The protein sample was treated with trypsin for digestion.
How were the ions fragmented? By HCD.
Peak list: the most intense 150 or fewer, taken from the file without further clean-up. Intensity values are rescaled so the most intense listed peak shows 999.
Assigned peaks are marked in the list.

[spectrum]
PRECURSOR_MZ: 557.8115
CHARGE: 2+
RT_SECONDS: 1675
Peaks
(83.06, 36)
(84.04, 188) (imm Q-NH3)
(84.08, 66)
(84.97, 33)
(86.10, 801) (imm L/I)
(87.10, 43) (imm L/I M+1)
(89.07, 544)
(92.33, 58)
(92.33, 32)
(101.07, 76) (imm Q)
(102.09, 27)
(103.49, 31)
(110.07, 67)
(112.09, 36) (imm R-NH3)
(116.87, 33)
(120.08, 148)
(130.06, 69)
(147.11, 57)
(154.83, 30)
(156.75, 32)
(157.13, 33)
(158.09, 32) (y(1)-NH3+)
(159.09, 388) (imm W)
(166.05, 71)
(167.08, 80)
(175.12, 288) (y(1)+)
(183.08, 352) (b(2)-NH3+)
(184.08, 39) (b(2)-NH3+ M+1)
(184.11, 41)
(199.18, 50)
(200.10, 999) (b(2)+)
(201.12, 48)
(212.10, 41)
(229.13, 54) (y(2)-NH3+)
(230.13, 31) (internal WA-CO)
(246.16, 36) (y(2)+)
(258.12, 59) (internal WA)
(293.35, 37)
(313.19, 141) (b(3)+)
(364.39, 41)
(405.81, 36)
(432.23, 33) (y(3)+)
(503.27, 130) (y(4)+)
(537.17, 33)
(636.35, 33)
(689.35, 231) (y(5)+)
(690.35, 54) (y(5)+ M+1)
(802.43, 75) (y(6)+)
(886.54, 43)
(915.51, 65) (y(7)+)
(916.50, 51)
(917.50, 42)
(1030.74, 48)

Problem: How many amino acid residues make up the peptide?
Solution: The peptide is 9 residues long.

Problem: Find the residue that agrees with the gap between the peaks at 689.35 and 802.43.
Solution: Observed 113.08, residue mass 113.08, matched to leucine or isoleucine (L/I).

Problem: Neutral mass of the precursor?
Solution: 1113.608 Da, the result of (m/z minus 1.00728) times 2.

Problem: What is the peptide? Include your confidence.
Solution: AQLLWAWAR [0.99]

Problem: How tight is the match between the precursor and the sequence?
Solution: The m/z should be 557.8115 in theory, so the error is +0.1 ppm.